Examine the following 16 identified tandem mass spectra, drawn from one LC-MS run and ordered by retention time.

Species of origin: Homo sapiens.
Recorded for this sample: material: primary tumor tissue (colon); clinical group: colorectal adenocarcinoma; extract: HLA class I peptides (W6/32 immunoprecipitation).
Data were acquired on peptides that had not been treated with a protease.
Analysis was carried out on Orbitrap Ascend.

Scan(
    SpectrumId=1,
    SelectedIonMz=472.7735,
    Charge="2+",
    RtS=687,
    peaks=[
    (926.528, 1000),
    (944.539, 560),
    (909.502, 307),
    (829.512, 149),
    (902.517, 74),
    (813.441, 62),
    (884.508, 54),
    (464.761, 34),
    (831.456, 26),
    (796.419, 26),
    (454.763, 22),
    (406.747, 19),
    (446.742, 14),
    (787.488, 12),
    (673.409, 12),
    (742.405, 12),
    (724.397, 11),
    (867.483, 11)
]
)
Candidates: {"DRARSRAL": 0.90}
Backbone bonds with an ion: 4 of 7
Labelled peaks: 673.409 (y6); 829.512 (y7 +R); 742.405 (b6); 813.441 (b7 +A); 406.747 (y7-NH3^2+); 724.397 (b6-H2O); 796.419 (b7-NH3); 944.539 (precursor)

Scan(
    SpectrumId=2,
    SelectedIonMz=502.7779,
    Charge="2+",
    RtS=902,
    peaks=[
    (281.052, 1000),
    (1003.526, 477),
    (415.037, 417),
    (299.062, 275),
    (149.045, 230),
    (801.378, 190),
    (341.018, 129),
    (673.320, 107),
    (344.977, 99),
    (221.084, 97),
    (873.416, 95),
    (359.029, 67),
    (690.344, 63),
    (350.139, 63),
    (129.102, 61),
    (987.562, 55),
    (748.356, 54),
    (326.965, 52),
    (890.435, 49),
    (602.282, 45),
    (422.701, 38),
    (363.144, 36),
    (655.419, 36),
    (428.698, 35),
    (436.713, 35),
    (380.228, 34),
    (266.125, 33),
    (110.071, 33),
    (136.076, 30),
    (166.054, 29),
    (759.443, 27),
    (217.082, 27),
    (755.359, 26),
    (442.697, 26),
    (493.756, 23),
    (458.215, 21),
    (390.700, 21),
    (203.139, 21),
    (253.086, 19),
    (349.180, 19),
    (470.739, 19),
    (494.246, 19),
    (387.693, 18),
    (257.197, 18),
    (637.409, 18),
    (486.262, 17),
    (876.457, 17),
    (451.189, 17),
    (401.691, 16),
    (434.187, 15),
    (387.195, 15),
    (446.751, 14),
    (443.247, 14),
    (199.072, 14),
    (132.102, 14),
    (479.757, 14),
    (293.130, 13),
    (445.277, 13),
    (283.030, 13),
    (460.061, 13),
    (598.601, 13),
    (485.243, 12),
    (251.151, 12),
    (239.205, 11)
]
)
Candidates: {"KKPLSTPSM(+15.99)": 0.90}
Backbone bonds with an ion: 6 of 8
Labelled peaks: 166.054 (y1 +M(+15.99)); 253.086 (y2 +S); 350.139 (y3 +P); 451.189 (y4 +T); 748.356 (y7 +PLS); 876.457 (y8 +K); 257.197 (b2 +KK); 655.419 (b6); 637.409 (b6-H2O)

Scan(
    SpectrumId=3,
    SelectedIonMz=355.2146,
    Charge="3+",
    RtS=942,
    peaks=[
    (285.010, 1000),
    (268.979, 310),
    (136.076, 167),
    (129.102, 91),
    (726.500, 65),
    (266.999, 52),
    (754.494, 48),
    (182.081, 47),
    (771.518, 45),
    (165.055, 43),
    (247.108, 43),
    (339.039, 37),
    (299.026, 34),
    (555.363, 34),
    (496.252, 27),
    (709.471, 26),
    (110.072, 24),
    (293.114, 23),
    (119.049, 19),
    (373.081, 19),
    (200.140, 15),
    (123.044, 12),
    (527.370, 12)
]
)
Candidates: {"AKKKANLQY": 0.90}
Backbone bonds with an ion: 4 of 8
Labelled peaks: 182.081 (y1 +Y); 200.140 (b2 +AK); 527.370 (b5 +KKA); 754.494 (b7 +NL); 293.114 (y2-NH3); 726.500 (a7); 136.076 (Imm-Y)

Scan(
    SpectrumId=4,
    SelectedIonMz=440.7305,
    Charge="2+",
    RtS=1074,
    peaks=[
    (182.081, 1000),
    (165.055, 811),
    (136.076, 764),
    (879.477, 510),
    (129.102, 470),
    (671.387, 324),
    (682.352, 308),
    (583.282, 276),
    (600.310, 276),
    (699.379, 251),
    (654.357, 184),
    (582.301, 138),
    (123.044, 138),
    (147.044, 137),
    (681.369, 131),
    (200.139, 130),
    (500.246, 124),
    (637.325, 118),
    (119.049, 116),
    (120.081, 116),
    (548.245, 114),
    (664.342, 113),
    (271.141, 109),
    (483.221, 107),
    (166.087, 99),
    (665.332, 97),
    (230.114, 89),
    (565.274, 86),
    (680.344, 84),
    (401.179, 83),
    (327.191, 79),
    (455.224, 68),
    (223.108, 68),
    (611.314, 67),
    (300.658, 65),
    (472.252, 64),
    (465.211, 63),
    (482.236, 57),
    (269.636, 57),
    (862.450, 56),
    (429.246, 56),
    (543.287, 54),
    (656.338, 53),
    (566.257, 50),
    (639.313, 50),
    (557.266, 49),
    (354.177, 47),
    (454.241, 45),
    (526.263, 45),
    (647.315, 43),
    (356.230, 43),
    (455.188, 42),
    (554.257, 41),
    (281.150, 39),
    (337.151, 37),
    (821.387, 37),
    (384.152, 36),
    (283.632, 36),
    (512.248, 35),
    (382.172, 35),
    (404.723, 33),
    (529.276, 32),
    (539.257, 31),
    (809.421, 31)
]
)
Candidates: {"AKTQNGVY": 0.99}
Backbone bonds with an ion: 6 of 7
Labelled peaks: 182.081 (y1 +Y); 281.150 (y2 +V); 809.421 (y7); 200.139 (b2 +AK); 429.246 (b4 +TQ); 543.287 (b5 +N); 600.310 (b6 +G); 300.658 (b6^2+); 699.379 (b7 +V); 526.263 (b5-NH3); 582.301 (b6-H2O); 583.282 (b6-NH3); 681.369 (b7-H2O); 682.352 (b7-NH3); 671.387 (a7); 271.141 (NGV internal); 401.179 (TQNG internal); 472.252 (KTQN internal); 136.076 (Imm-Y)

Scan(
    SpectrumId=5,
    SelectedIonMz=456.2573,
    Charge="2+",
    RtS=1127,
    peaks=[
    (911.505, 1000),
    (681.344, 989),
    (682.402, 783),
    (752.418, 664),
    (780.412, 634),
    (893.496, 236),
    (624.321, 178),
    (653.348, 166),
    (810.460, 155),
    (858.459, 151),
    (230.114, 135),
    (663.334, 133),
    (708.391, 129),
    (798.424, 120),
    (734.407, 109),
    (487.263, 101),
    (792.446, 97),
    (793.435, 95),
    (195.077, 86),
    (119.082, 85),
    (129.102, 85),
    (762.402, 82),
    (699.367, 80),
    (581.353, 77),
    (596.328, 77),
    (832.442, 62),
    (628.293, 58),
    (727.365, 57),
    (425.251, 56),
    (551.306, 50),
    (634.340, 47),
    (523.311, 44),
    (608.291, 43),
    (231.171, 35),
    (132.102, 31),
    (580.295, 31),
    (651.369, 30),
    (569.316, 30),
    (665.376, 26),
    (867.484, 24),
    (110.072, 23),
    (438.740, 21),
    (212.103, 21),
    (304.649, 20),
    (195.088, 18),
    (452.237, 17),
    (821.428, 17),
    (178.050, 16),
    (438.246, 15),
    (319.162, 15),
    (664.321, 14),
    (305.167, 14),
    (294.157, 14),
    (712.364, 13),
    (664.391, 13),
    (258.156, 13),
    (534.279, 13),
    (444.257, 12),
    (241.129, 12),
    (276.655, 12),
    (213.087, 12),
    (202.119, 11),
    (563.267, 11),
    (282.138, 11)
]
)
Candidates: {"TQTRHGVL": 0.99}
Backbone bonds with an ion: 7 of 7
Labelled peaks: 132.102 (y1 +L); 231.171 (y2 +V); 425.251 (y4 +HG); 581.353 (y5 +R); 682.402 (y6 +T); 810.460 (y7 +Q); 230.114 (b2 +TQ); 487.263 (b4 +TR); 624.321 (b5 +H); 681.344 (b6 +G); 780.412 (b7 +V); 664.391 (y6-H2O); 665.376 (y6-NH3); 792.446 (y7-H2O); 793.435 (y7-NH3); 212.103 (b2-H2O); 213.087 (b2-NH3); 663.334 (b6-H2O); 664.321 (b6-NH3); 762.402 (b7-H2O); 202.119 (a2); 596.328 (a5); 653.348 (a6); 752.418 (a7); 911.505 (precursor); 195.088 (HG internal); 258.156 (TR internal); 294.157 (HGV internal); 452.237 (TRHG internal); 110.072 (Imm-H)

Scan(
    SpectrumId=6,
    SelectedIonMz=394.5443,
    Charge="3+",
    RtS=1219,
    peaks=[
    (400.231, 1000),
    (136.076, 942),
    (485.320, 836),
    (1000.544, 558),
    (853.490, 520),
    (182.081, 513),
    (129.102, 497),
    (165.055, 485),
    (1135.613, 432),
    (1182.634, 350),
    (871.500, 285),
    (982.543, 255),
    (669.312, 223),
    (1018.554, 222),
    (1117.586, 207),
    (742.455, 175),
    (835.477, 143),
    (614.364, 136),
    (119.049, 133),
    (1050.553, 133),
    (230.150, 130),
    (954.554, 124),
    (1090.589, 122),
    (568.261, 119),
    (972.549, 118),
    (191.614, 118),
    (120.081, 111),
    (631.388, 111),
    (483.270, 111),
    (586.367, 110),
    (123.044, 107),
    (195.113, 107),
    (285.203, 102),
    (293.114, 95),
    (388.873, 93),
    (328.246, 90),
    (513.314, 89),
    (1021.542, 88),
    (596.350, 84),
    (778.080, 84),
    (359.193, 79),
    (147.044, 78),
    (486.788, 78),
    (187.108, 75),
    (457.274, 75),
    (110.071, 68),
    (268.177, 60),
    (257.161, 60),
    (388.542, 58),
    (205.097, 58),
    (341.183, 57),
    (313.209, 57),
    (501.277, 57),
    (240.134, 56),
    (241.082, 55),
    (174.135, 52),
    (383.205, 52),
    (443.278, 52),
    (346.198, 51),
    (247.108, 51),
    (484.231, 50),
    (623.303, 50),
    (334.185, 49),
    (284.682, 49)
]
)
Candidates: {"KREVTKEEY": 0.99}
Backbone bonds with an ion: 6 of 8
Labelled peaks: 182.081 (y1 +Y); 568.261 (y4 +KEE); 669.312 (y5 +T); 285.203 (b2 +KR); 513.314 (b4 +EV); 257.161 (b4^2+); 614.364 (b5 +T); 742.455 (b6 +K); 871.500 (b7 +E); 1000.544 (b8 +E); 293.114 (y2-H2O); 268.177 (b2-NH3); 596.350 (b5-H2O); 853.490 (b7-H2O); 485.320 (a4); 586.367 (a5); 972.549 (a8); 388.542 (precursor-H2O^3+); 341.183 (TKE-H2O internal); 359.193 (TKE internal); 136.076 (Imm-Y)

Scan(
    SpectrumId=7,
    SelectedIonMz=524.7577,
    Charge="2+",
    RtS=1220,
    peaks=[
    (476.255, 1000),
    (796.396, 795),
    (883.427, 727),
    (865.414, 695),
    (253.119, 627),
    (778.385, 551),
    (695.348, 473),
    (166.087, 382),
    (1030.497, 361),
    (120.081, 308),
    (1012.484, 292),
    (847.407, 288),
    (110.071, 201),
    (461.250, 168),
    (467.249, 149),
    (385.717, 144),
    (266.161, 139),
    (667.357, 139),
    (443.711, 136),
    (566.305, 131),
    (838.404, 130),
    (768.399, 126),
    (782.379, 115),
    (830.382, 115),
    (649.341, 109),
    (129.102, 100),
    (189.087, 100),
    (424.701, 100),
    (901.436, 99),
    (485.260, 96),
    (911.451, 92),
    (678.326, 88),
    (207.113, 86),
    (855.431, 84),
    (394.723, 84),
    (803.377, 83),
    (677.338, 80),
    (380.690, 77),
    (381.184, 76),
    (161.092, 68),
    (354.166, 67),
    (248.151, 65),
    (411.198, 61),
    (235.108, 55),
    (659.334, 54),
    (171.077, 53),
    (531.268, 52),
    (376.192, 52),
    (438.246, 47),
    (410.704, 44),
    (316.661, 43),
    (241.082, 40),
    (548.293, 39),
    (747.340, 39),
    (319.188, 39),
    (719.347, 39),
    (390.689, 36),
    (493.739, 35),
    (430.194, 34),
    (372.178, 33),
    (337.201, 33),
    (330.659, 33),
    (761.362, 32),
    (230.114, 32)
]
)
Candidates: {"HKATQETSF": 0.99}
Backbone bonds with an ion: 8 of 8
Labelled peaks: 166.087 (y1 +F); 253.119 (y2 +S); 354.166 (y3 +T); 911.451 (y8); 266.161 (b2 +HK); 337.201 (b3 +A); 438.246 (b4 +T); 566.305 (b5 +Q); 695.348 (b6 +E); 796.396 (b7 +T); 883.427 (b8 +S); 235.108 (y2-H2O); 248.151 (b2-H2O); 319.188 (b3-H2O); 548.293 (b5-H2O); 677.338 (b6-H2O); 678.326 (b6-NH3); 778.385 (b7-H2O); 865.414 (b8-H2O); 667.357 (a6); 768.399 (a7); 855.431 (a8); 161.092 (TS-CO internal); 171.077 (TS-H2O internal); 189.087 (TS internal); 230.114 (TQ internal); 430.194 (ATQE internal); 110.071 (Imm-H); 120.081 (Imm-F)

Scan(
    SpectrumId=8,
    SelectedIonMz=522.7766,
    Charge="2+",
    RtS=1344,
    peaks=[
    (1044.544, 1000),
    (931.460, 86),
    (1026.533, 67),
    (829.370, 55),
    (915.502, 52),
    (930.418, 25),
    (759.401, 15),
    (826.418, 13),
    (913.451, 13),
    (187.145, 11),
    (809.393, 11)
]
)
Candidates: {"ERSPRAESL": 0.90}
Backbone bonds with an ion: 4 of 8
Labelled peaks: 759.401 (y7); 915.502 (y8 +R); 826.418 (b7); 913.451 (b8 +S); 809.393 (b7-NH3); 1044.544 (precursor)

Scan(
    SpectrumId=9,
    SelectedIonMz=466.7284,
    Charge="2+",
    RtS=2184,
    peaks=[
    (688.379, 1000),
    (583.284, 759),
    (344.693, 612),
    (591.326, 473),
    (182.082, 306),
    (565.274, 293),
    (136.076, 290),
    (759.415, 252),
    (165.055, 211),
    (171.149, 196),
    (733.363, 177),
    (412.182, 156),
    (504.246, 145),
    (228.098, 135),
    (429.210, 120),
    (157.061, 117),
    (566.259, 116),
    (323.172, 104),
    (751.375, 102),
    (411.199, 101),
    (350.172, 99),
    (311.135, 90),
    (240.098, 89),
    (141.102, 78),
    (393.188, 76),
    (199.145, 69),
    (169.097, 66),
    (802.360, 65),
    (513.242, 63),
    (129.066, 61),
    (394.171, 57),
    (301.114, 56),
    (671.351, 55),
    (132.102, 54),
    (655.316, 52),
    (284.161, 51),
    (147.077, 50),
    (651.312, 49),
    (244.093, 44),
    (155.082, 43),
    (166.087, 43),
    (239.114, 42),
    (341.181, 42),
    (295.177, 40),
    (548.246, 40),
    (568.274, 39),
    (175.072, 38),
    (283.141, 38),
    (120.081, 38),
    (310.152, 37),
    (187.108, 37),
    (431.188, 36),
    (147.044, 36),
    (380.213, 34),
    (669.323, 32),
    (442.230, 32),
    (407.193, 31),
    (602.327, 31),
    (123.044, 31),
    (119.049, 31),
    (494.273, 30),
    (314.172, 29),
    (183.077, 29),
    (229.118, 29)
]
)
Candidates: {"QQATPGPAY": 0.99}
Backbone bonds with an ion: 4 of 8
Labelled peaks: 182.082 (y1 +Y); 350.172 (y3 +PA); 407.193 (y4 +G); 504.246 (y5 +P); 429.210 (b4); 583.284 (b6 +PG); 751.375 (b8 +PA); 239.114 (b2-H2O); 240.098 (b2-NH3); 310.152 (b3-H2O); 311.135 (b3-NH3); 411.199 (b4-H2O); 412.182 (b4-NH3); 565.274 (b6-H2O); 566.259 (b6-NH3); 733.363 (b8-H2O); 323.172 (PGPA internal); 136.076 (Imm-Y)

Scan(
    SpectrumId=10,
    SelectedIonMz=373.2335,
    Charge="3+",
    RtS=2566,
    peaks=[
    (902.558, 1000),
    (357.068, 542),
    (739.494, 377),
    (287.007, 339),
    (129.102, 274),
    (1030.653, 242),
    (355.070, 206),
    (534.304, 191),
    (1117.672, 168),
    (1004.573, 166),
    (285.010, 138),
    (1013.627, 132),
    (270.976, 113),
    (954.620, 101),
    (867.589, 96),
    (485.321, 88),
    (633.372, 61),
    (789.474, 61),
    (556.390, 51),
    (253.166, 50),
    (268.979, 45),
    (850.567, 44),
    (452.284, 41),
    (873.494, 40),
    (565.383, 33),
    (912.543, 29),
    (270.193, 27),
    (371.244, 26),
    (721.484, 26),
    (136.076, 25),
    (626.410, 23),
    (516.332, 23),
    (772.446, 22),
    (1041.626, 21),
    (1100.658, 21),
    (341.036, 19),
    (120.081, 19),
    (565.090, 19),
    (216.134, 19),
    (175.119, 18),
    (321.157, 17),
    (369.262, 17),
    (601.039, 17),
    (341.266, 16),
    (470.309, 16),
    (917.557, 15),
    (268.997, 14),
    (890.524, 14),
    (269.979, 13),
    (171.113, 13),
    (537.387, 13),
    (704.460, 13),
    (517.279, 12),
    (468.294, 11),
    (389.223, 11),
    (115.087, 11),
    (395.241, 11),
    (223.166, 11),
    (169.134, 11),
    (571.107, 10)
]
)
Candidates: {"SKIRVPVRY": 0.99}
Backbone bonds with an ion: 5 of 8
Labelled peaks: 534.304 (y4); 633.372 (y5 +V); 789.474 (y6 +R); 395.241 (y6^2+); 902.558 (y7 +I); 1030.653 (y8 +K); 216.134 (b2 +SK); 485.321 (b4 +IR); 321.157 (y2-NH3); 517.279 (y4-NH3); 772.446 (y6-NH3); 1013.627 (y8-NH3); 468.294 (b4-NH3); 369.262 (IRV internal); 136.076 (Imm-Y)

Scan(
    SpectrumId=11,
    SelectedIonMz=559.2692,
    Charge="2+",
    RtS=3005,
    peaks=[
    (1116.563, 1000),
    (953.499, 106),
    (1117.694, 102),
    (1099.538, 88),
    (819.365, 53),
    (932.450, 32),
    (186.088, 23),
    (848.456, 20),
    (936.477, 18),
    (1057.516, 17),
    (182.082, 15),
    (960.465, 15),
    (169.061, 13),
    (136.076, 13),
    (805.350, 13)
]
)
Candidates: {"GQIGSLENHY": 0.90}
Backbone bonds with an ion: 3 of 9
Labelled peaks: 182.082 (y1 +Y); 819.365 (y7); 932.450 (y8 +I); 186.088 (b2 +GQ); 169.061 (b2-NH3); 136.076 (Imm-Y)

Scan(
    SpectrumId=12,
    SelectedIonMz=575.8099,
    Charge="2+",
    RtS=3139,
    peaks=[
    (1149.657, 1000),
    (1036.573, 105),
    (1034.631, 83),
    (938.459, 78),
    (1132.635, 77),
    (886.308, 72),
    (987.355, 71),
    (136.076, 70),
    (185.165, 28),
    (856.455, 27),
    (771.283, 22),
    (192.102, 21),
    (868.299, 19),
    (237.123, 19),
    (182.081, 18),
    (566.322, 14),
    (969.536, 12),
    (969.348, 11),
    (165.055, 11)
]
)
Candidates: {"LVEERTQLY": 0.90}
Backbone bonds with an ion: 3 of 8
Labelled peaks: 182.081 (y1 +Y); 938.459 (y7); 856.455 (b7); 969.536 (b8 +L); 185.165 (a2); 136.076 (Imm-Y)

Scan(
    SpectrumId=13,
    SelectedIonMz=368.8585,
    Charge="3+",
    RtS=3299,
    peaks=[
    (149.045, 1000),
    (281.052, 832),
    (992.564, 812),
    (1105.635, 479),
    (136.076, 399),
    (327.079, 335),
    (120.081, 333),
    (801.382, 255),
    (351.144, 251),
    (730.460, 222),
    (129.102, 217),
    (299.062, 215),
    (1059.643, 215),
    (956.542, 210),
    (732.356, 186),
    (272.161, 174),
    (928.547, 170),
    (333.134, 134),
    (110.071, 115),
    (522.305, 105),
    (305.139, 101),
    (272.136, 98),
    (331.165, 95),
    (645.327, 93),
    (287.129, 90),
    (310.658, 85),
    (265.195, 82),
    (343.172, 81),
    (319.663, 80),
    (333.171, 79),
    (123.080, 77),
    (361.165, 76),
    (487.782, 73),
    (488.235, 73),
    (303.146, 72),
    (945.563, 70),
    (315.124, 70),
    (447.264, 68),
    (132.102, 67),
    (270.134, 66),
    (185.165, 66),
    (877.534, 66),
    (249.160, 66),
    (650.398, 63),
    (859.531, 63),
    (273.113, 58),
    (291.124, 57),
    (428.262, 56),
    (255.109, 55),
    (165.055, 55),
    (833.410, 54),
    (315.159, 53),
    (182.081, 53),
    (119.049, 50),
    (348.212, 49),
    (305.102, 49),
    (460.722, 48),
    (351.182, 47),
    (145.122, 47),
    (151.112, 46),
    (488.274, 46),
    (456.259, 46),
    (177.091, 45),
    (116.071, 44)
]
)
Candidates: {"IASTSWRHF": 0.90}
Backbone bonds with an ion: 6 of 8
Labelled peaks: 303.146 (y2 +HF); 645.327 (y4 +WR); 732.356 (y5 +S); 833.410 (y6 +T); 460.722 (y7^2+ +S); 331.165 (y8^3+ +A); 272.161 (b3 +IAS); 110.071 (Imm-H); 120.081 (Imm-F)

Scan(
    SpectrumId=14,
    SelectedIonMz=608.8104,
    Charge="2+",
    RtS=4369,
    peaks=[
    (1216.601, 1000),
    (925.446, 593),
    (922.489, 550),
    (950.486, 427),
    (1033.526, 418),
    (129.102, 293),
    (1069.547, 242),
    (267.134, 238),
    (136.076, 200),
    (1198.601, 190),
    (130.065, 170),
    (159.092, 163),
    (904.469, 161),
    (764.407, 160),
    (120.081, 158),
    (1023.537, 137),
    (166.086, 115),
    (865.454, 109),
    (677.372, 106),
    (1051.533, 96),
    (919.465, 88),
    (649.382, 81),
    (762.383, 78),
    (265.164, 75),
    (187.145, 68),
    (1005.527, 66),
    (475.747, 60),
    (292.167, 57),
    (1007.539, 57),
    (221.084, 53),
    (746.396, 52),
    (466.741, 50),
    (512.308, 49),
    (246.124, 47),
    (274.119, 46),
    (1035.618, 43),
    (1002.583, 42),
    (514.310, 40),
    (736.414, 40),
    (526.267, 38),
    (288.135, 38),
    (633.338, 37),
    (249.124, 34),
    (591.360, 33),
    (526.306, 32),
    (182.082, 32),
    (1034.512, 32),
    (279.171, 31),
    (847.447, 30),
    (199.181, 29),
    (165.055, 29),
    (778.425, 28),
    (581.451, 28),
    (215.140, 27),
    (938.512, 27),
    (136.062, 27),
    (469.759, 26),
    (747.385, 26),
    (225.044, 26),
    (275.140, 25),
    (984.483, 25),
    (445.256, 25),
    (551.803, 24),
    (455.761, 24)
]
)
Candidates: {"RKTQYSWTF": 0.99}
Backbone bonds with an ion: 5 of 8
Labelled peaks: 166.086 (y1 +F); 267.134 (y2 +T); 514.310 (b4); 677.372 (b5 +Y); 764.407 (b6 +S); 950.486 (b7 +W); 475.747 (b7^2+); 1051.533 (b8 +T); 526.267 (b8^2+); 249.124 (y2-H2O); 746.396 (b6-H2O); 747.385 (b6-NH3); 466.741 (b7-H2O^2+); 1033.526 (b8-H2O); 1034.512 (b8-NH3); 649.382 (a5); 736.414 (a6); 922.489 (a7); 1023.537 (a8); 120.081 (Imm-F); 136.076 (Imm-Y); 159.092 (Imm-W)

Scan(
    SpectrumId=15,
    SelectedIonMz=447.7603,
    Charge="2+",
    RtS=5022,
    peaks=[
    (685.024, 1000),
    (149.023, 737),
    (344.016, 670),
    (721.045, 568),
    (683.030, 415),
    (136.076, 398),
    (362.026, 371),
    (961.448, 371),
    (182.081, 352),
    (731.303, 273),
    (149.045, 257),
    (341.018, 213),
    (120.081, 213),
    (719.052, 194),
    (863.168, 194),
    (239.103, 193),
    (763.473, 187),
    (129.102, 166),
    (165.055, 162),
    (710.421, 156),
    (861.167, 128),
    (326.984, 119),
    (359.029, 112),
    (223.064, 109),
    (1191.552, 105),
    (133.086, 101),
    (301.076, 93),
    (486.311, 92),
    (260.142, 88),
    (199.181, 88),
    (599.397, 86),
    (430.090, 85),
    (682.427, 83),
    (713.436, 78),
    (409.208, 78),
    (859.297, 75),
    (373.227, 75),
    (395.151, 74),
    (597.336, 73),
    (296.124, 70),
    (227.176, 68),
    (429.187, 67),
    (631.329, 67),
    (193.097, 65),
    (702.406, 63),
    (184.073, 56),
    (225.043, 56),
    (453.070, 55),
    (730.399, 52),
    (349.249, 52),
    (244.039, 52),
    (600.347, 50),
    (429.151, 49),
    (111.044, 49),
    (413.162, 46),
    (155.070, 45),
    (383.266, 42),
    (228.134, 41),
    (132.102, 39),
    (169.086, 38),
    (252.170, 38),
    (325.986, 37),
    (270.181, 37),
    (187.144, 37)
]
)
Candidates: {"MKILLGGY": 0.99}
Backbone bonds with an ion: 7 of 7
Labelled peaks: 182.081 (y1 +Y); 239.103 (y2 +G); 296.124 (y3 +G); 409.208 (y4 +L); 763.473 (y7 +KIL); 260.142 (b2 +MK); 373.227 (b3 +I); 486.311 (b4 +L); 599.397 (b5 +L); 713.436 (b7 +GG); 136.076 (Imm-Y)

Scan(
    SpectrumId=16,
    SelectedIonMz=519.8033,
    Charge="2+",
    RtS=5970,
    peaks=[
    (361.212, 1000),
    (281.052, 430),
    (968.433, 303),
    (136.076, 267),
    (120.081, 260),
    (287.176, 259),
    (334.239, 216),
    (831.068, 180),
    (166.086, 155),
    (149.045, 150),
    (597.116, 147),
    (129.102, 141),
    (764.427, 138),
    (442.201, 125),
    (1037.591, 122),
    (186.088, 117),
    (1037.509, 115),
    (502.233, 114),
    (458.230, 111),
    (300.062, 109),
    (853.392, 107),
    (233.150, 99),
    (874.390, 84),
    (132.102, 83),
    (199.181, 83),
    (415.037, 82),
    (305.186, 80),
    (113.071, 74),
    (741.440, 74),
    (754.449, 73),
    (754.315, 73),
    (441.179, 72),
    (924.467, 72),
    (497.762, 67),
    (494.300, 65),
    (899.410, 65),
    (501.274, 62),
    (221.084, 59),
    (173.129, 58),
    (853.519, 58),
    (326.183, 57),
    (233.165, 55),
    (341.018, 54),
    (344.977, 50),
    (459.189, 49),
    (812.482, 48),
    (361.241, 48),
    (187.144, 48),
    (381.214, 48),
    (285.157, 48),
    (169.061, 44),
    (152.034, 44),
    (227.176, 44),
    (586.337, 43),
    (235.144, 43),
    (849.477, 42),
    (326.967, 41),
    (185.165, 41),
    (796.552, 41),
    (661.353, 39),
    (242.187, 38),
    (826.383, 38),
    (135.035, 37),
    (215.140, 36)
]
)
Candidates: {"GQVFLLKSF": 0.90}
Backbone bonds with an ion: 5 of 8
Labelled peaks: 166.086 (y1 +F); 381.214 (y3 +KS); 494.300 (y4 +L); 754.449 (y6 +FL); 853.519 (y7 +V); 186.088 (b2 +GQ); 285.157 (b3 +V); 169.061 (b2-NH3); 120.081 (Imm-F)